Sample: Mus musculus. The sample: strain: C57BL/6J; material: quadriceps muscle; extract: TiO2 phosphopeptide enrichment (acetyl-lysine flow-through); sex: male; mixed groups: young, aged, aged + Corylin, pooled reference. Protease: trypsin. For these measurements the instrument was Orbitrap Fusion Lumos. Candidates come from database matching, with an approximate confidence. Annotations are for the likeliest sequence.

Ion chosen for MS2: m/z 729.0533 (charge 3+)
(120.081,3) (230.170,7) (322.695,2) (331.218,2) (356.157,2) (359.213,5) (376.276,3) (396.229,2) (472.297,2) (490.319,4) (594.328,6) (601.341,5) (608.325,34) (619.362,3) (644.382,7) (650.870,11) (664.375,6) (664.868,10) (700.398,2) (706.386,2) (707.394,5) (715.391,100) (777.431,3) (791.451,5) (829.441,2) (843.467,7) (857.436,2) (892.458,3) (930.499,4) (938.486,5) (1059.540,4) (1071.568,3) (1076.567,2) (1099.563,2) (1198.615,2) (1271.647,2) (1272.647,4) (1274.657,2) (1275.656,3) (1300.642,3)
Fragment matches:
  376.276 y1
  490.319 y2
  619.362 y3
  777.431 y5
  892.458 y6
  644.382 b3
  322.695 b3^2+
  791.451 b4
  396.229 b4^2+
  938.486 b5
  120.081 imm F
  230.170 cleaved tag
Leading candidate: [+229.1629]-VDK[+72.0211]FM[+15.9949]IELDGTENK[+229.1629], more likely than not, 70%; else other, less likely, 30%